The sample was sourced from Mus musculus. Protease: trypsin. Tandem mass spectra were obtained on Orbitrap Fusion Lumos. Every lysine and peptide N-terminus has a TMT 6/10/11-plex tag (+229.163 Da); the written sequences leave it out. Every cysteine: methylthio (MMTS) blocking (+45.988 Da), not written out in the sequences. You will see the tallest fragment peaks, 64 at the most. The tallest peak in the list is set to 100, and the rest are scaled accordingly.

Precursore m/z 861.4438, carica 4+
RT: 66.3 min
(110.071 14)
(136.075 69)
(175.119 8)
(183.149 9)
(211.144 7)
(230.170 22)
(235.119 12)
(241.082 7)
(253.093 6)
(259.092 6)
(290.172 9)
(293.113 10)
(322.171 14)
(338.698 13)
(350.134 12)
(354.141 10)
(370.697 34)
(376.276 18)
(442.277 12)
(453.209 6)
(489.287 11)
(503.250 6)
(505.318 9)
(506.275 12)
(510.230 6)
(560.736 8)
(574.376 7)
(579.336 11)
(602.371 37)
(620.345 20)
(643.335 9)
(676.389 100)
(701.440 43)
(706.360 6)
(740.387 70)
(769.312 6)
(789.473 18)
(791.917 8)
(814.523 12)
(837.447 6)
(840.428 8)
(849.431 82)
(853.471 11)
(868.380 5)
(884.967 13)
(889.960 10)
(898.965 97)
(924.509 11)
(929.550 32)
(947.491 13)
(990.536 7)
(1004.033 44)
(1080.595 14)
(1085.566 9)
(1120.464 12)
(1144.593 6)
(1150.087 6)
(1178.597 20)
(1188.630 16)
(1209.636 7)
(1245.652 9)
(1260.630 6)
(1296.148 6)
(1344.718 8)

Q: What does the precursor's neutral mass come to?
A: Taking the proton mass 1.00728 off the m/z and then multiplying by 4 gives 3441.746 Da.

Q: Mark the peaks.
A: 175.119 y1; 506.275 y4; 643.335 y5; 322.171 y5 2+; 740.387 y6; 370.697 y6 2+; 853.471 y7; 924.509 y8; 1144.593 y10; 489.287 b3; 602.371 b4; 701.440 b5; 814.523 b6; 929.550 b7; 1188.630 b10; 1245.652 b11; 1344.718 b12; 791.917 b14 2+; 849.431 b15 2+; 898.965 b16 2+; 947.491 b17 2+; 1004.033 b18 2+; 1085.566 b19 2+; 1150.087 b20 2+; 1178.597 b21 2+; 442.277 y4-CH4SO; 579.336 y5-CH4SO; 290.172 y5-CH4SO 2+; 676.389 y6-CH4SO; 338.698 y6-CH4SO 2+; 789.473 y7-CH4SO; 1080.595 y10-CH4SO; 1209.636 y11-CH4SO; 840.428 b15-H2O 2+; 889.960 b16-H2O 2+; 574.376 a4; 183.149 int. PI-CO; 211.144 int. PI; 235.119 int. PH; 253.093 int. HN(deam); 293.113 int. YE; 350.134 int. YEG; 354.141 int. THN(deam); 453.209 int. VTHN(deam); 503.250 int. PIYE; 110.071 H immonium; 136.075 Y immonium; 230.170 intact tag

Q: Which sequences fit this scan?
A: TTGIVLDSGDGVTHN(deam)VPIYEGYALPHAIM(ox)R
Assignment confidence: near certain, 98%

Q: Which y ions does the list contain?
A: y1, y4, y5, y6, y7, y8 and y10.

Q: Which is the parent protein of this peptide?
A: Actin, alpha skeletal muscle (Acta1, P68134), residues 150 to 179 (not unique: other genes encoding it, 4).